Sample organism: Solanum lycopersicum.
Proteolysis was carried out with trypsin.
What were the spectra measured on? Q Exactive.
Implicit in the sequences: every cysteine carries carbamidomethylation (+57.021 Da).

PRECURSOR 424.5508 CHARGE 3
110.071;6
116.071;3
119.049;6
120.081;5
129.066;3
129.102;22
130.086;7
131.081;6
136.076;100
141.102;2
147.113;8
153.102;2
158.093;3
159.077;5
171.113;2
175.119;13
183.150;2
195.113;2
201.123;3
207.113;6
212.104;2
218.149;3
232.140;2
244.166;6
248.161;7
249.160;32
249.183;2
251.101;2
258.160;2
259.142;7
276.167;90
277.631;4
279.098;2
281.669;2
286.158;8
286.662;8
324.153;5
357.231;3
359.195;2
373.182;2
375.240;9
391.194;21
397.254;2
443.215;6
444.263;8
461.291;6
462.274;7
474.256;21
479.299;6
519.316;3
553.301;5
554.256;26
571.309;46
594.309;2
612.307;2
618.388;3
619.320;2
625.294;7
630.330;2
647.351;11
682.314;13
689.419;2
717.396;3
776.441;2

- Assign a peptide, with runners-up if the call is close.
  KFVSQGAYDTR, probability 0.99

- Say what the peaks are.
  immonium F = 120.081, GA internal = 129.066, immonium Y = 136.076, y1-17 = 158.093, y1 = 175.119, YD-28 internal = 251.101, b2-18 = 258.160, b2-17 = 259.142, b2 = 276.167, y4^2 = 277.631, YD internal = 279.098, b5-18^2 = 286.662, b3-18 = 357.231, y3-18 = 373.182, b3 = 375.240, y3 = 391.194, b4-18 = 444.263, b4 = 462.274, y4 = 554.256, y5 = 625.294, b6-17 = 630.330, b6 = 647.351, y6 = 682.314

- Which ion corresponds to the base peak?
  It is immonium Y at m/z 136.076: the immonium ion of tyrosine.